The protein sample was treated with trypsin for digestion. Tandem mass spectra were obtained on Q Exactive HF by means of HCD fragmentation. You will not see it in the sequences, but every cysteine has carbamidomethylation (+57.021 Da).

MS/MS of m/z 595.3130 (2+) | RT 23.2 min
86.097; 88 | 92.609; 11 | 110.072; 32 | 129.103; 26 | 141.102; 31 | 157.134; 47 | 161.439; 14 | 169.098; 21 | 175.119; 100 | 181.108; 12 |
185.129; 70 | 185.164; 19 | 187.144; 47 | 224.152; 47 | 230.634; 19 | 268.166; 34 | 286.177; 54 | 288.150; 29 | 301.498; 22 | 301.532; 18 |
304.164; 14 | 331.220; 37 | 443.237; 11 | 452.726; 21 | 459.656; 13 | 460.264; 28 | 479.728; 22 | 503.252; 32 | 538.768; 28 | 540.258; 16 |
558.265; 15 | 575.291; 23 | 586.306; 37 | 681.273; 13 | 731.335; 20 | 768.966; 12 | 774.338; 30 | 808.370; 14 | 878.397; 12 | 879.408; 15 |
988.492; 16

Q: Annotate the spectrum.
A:
86.097 → immonium L/I
157.134 → a2
175.119 → y1
185.129 → b2
268.166 → b3-18
286.177 → b3
331.220 → y2
443.237 → y3-17
452.726 → y7^2
460.264 → y3
503.252 → y8^2
538.768 → y9^2
558.265 → y4-17
575.291 → y4
586.306 → p-18^2
774.338 → y6-17

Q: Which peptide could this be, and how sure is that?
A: LATLTDDERR
Certainty: 99%
Lower-ranked matches: none close

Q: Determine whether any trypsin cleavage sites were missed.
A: The missed-cleavage count is 1, with no cut after R9.